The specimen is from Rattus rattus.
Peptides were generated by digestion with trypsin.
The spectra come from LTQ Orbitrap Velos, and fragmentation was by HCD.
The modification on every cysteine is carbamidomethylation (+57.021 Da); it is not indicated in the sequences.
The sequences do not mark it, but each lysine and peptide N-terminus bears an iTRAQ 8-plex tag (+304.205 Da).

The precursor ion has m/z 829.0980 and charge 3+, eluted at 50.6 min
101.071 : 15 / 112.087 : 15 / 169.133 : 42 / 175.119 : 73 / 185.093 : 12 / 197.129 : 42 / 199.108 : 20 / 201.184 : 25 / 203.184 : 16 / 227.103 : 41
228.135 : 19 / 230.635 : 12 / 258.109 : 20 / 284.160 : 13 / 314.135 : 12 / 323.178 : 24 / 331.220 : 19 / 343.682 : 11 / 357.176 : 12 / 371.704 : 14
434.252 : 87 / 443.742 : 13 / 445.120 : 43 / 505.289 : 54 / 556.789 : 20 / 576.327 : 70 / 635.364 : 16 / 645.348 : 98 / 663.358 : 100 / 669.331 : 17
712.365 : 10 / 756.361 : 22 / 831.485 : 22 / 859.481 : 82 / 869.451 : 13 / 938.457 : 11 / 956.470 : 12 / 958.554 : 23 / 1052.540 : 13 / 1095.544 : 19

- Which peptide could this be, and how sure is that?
  EAASPVVQEASPELSPEERR
How sure: confident, 99%

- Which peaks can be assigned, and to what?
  [(101.07, "imm. Q"), (112.09, "imm. R-NH3"), (169.13, "int(PV-CO)"), (175.12, "y_1"), (185.09, "int(SP)"), (197.13, "int(PV)"), (199.11, "int(PE-CO)"), (227.10, "int(PE)"), (228.14, "int(VQ)"), (230.64, "y_3²⁺"), (258.11, "int(QE)"), (284.16, "int(SPV)"), (314.14, "int(SPE)"), (331.22, "y_2"), (343.68, "y_5²⁺"), (357.18, "int(VQE)"), (434.25, "b_1"), (443.74, "y_7²⁺"), (505.29, "b_2"), (556.79, "y_9²⁺"), (576.33, "b_3"), (635.36, "a_4"), (645.35, "b_4-H2O"), (663.36, "b_4"), (669.33, "y_5-NH3"), (756.36, "y_6-NH3"), (831.49, "a_6"), (859.48, "b_6"), (869.45, "y_7-NH3"), (958.55, "b_7"), (1095.54, "y_9-NH3")]